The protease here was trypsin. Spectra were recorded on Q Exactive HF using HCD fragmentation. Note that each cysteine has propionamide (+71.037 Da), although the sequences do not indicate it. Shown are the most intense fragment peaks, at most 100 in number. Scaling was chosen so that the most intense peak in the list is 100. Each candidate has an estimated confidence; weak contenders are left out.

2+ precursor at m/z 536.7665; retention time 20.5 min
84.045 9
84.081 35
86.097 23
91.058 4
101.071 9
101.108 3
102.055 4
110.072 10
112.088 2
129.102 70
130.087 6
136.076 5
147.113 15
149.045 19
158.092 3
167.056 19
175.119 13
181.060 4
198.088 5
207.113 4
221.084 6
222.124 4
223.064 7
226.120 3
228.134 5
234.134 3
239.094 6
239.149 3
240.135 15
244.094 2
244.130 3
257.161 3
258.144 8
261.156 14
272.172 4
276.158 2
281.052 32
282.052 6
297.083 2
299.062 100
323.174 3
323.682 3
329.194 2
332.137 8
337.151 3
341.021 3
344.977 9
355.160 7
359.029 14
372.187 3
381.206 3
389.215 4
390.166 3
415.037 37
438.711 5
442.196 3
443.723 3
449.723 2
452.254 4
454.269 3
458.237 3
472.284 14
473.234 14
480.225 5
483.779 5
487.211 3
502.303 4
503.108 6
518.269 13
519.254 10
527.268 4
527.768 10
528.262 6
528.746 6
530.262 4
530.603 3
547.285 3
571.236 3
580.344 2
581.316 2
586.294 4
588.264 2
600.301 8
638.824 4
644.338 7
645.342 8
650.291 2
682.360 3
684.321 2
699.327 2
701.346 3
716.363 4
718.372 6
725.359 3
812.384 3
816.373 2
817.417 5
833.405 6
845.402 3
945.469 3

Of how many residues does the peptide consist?
9 amino acid residues.

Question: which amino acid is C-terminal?
Lysine, written K.

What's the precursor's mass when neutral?
1071.518 Da, found by subtracting 1.00728 from the m/z and multiplying the difference by 2.

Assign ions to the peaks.
147.11 y1 | 261.16 y2 | 473.23 y4 | 588.26 y5 | 716.36 y6 | 845.40 y7 | 480.23 y8^2+ | 228.13 b2 | 600.30 b5 | 812.38 b7 | 129.10 y1-H2O | 130.09 y1-NH3 | 244.13 y2-NH3 | 571.24 y5-NH3 | 699.33 y6-NH3 | 234.13 b4-H2O^2+ | 527.77 parent-H2O^2+ | 528.26 parent-NH3^2+ | 84.05 imm E-H2O | 84.08 imm K-NH3 | 86.10 imm L/I | 101.11 imm K | 102.06 imm E

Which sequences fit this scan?
* INEKDPDNK: near certain, 99%